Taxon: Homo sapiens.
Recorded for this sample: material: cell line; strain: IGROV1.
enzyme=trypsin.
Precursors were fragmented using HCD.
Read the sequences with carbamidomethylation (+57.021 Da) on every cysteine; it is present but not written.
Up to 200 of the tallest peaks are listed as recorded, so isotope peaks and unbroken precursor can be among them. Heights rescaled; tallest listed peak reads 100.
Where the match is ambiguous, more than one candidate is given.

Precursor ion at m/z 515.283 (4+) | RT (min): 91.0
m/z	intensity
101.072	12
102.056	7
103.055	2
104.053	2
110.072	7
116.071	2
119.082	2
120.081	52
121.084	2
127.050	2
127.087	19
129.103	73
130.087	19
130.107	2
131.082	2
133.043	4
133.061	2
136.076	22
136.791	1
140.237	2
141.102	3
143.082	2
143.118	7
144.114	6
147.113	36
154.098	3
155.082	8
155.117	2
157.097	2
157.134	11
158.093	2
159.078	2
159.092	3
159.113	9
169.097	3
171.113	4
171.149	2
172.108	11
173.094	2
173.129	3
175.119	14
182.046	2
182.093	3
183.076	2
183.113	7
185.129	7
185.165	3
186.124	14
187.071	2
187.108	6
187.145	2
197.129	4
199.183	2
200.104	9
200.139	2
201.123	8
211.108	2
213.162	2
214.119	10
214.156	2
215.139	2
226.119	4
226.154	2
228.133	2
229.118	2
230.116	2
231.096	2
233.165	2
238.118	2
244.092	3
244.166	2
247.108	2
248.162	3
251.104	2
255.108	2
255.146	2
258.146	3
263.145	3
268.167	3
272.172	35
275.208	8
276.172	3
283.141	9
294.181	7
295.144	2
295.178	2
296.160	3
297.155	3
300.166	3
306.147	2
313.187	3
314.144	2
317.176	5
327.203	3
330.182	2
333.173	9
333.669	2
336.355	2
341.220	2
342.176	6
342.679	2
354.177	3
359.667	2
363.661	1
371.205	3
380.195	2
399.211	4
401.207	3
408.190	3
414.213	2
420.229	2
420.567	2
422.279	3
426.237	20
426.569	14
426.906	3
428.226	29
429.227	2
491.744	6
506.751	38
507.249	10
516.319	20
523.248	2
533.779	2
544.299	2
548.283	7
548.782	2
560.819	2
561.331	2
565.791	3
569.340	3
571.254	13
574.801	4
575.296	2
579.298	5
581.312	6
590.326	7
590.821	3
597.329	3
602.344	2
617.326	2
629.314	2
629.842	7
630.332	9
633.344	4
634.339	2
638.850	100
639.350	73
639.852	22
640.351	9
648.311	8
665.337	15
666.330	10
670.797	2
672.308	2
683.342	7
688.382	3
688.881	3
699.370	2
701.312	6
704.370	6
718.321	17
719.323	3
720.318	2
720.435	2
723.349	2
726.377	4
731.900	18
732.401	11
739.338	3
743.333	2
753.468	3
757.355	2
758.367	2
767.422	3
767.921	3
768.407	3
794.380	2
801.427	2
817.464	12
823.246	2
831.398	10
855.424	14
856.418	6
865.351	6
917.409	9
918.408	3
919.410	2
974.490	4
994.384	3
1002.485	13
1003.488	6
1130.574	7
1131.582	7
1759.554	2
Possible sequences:
1) [+43.0058]-KQAGPASVPLRTEEEFKK (prob. 0.99)
Modified residues: carbamylation on the N-terminus
Intensity explained: 58%
From protein: Protein disulfide-isomerase A3 (PDIA3, P30101)
Location: 130-147
Observed mass: 2057.103 Da
Fragment matches: 147.113 y(1) +K, 275.208 y(2) +K, 422.279 y(3) +F, 533.779 y(8)++, 590.326 y(9)++ +L, 638.850 y(10)++ +P, 426.237 y(10)+++, 688.382 y(11)++ +V, 731.900 y(12)++ +S, 767.422 y(13)++ +A, 544.299 y(14)+++ +P, 172.108 b(1) +[+43.0058]-K, 300.166 b(2) +Q, 371.205 b(3) +A, 428.226 b(4) +G, 263.145 b(5)++ +P, 683.342 b(7) +AS, 342.176 b(7)++, 129.103 y(1)-H2O, 130.087 y(1)-NH3, 581.312 y(9)-H2O++, 629.842 y(10)-H2O++, 630.332 y(10)-NH3++, 283.141 b(2)-NH3, 354.177 b(3)-NH3, 579.298 b(6)-NH3, 665.337 b(7)-H2O, 666.330 b(7)-NH3, 333.173 b(7)-H2O++, 333.669 b(7)-NH3++, 144.114 a(1), 272.172 a(2), 127.087 internal-GP-CO, 131.082 internal-AS-CO, 141.102 internal-PA-CO, 155.082 internal-GP, 159.078 internal-AS, 159.113 internal-SV-CO, 169.097 internal-PA, 187.108 internal-SV, 197.129 internal-VP, 200.104 internal-QA, 226.119 internal-AGP, 231.096 internal-TE, 258.146 internal-ASV, 276.172 internal-FK, 297.155 internal-AGPA, 726.377 internal-PLRTEE, 101.072 imm Q, 102.056 imm E, 120.081 imm F, 121.084 imm F isotope, 130.107 y(1)-H2O isotope, 342.679 b(7)++ isotope, 426.569 y(10)+++ isotope, 426.906 y(10)+++ 2nd isotope, 429.227 b(4) isotope, 639.350 y(10)++ isotope, 639.852 y(10)++ 2nd isotope, 640.351 y(10)++ 3rd isotope, 688.881 y(11)++ isotope, 732.401 y(12)++ isotope, 767.921 y(13)++ isotope